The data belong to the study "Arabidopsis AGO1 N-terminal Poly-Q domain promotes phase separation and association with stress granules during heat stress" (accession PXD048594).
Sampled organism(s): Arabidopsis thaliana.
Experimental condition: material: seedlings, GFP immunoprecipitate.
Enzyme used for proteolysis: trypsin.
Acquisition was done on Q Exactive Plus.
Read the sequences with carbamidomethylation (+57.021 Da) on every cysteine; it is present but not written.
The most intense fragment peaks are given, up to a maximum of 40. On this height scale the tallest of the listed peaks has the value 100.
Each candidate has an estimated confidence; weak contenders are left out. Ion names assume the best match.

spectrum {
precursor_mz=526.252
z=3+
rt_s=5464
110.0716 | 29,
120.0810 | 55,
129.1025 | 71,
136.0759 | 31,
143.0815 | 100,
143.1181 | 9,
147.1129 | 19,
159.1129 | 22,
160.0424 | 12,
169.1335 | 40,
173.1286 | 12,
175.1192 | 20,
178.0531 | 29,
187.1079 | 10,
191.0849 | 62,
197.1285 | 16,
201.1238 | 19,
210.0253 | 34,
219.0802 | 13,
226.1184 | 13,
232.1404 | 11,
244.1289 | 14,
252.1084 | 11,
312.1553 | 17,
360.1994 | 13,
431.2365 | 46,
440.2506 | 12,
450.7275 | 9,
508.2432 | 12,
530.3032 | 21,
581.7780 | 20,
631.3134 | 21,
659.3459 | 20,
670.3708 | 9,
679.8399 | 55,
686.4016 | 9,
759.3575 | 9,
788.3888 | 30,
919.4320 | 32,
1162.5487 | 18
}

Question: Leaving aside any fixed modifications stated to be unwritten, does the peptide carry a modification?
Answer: Nope.

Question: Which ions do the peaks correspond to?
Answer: 191.0849 = a2 | 679.8399 = y12++ | 431.2365 = y4 | 919.4320 = y8 | 788.3888 = y7 | 530.3032 = y5 | 631.3134 = y11++ | 175.1192 = y1 | 581.7780 = y10++ | 659.3459 = y6 | 1162.5487 = y10 | 312.1553 = int PVD | 360.1994 = y3 | 219.0802 = b2 | 440.2506 = int PVDK | 232.1404 = y2

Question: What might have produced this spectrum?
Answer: SMPVDKMEEVAQGR (0.99)

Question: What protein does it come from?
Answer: Serine protease SPPA, chloroplastic (SPPA, Q9C9C0), residues 550 to 563.

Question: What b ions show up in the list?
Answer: b2.

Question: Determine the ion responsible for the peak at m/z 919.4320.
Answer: m/z 919.4320: y8, the last 8 residues (MEEVAQGR), charge 1+.

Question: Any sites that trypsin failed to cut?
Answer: The enzyme failed to cut after K6, giving a count of 1.